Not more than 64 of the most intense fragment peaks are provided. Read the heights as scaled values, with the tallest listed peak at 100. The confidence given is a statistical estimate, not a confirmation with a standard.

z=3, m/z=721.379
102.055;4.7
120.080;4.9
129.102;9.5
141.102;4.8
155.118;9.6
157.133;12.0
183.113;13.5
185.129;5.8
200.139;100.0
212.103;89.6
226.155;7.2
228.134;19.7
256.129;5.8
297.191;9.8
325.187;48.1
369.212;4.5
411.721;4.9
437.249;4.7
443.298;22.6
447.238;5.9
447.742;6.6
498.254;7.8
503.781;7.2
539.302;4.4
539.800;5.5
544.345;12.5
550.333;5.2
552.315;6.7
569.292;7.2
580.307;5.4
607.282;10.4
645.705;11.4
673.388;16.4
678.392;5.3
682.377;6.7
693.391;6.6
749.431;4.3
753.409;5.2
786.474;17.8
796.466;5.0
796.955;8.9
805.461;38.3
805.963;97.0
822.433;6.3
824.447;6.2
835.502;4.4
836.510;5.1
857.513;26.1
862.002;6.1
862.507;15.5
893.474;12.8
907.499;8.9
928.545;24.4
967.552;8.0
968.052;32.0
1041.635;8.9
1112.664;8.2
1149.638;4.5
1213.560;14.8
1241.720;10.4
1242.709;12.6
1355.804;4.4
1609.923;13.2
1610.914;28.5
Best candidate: (-17.03)-QLVSIAAGLIPFLEHDDANR (low)
Neutral mass: 2161.115 Da
Identified fragments: 1213.560 = y10; 607.282 = y10^2; 893.474 = b17-17^2; 102.055 = immonium E; 120.080 = immonium F
Apparently also in the isolation window: NLPNIPGTIEALAALETPKAK (3+), giving 228.134 = b2; 325.187 = b3; 443.298 = y4; 544.345 = y5; 552.315 = b5; 673.388 = y6; 786.474 = y7; 857.513 = y8; 928.545 = y9; 1041.635 = y10; 1112.664 = y11; 1609.923 = y16

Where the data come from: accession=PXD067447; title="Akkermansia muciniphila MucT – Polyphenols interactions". In terms of species, the sample is from Akkermansia muciniphila ATCC BAA-835. Experimental condition: strain: MucT (ATCC BAA-835); material: cells; medium: basal medium; treatment: vehicle control; time: 12 h. Protease for the digest: trypsin. Mass spectrometer: Orbitrap Exploris 480. Fragmentation method: HCD.